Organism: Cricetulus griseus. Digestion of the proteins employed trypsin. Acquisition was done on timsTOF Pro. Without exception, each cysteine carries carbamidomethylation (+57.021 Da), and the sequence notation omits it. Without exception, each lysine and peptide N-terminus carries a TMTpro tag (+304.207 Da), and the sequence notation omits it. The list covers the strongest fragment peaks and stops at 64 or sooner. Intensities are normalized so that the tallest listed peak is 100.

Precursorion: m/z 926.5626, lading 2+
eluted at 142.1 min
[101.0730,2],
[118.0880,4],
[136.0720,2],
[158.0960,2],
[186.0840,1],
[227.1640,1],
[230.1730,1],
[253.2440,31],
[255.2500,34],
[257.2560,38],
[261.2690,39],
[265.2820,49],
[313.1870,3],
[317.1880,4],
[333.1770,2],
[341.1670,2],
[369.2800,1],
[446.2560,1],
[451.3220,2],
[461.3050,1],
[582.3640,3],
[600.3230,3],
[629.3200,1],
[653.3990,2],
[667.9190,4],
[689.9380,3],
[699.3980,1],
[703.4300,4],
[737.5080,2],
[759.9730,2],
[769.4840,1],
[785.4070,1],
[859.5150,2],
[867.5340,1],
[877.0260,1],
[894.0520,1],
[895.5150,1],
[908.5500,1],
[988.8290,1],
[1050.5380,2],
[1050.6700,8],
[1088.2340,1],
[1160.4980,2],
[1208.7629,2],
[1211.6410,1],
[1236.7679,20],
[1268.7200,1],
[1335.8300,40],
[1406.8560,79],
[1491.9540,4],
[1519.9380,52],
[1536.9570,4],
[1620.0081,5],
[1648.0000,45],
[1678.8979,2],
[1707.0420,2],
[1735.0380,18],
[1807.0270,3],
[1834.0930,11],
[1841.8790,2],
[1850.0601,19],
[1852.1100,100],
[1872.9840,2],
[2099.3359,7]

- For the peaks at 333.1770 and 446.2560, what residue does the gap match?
  The distance between the peaks is 113.0790, which fits the residue mass of leucine or isoleucine (L/I), 113.0841.

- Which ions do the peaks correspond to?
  [(118.0880, "y1"), (313.1870, "internal AIQ"), (333.1770, "y3"), (446.2560, "y4"), (737.5080, "b1"), (785.4070, "y7-NH3"), (859.5150, "b10-NH3++"), (1050.6700, "b4"), (1208.7629, "a5"), (1236.7679, "b5"), (1335.8300, "b6"), (1406.8560, "b7"), (1491.9540, "a8"), (1519.9380, "b8"), (1620.0081, "a9"), (1648.0000, "b9"), (1707.0420, "a10"), (1735.0380, "b10"), (1852.1100, "p")]

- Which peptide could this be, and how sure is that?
  - KLAEWVAIQSV (99%)

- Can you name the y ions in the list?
  y1, y3 and y4.